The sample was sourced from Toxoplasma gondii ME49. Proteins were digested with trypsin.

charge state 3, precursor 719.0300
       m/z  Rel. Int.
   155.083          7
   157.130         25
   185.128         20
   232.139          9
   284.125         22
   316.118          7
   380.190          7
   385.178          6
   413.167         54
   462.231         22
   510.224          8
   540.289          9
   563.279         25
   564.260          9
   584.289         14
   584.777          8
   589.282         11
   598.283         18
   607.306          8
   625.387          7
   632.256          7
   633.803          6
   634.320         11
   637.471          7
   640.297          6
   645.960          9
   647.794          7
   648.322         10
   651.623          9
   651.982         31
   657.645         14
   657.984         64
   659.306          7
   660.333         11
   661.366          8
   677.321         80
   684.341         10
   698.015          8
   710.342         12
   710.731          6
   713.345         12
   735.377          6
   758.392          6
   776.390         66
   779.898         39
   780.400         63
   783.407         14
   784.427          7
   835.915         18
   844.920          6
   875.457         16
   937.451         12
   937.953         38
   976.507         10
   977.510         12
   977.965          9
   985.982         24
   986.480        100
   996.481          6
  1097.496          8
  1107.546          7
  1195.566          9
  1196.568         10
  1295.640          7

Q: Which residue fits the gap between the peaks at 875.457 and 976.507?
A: Measured gap 101.050 versus residue mass 101.048: a match to threonine (T).

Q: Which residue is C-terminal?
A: Arginine, R.

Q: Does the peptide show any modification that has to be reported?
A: No modifications to list.

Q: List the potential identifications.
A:
1. LAPGEEPPKEMTVVNTTEGR	high, 99%

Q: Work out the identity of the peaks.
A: 232.139 = y2 +GR | 462.231 = y4 +TE | 563.279 = y5 +T | 677.321 = y6 +N | 776.390 = y7 +V | 875.457 = y8 +V | 976.507 = y9 +T | 1107.546 = y10 +M | 779.898 = y14++ | 937.451 = y17++ +GEE | 985.982 = y18++ +P | 185.128 = b2 +LA | 659.306 = y6-H2O | 713.345 = parent-NH3+++ | 284.125 = int(PGE) | 413.167 = int(PGEE) | 684.341 = int(PPKEMT) | 780.400 = y14++ iso1 | 977.510 = y9 iso1

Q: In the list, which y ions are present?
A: y2, y4, y5, y6, y7, y8, y9, y10, y14, y17 and y18.

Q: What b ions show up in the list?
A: b2.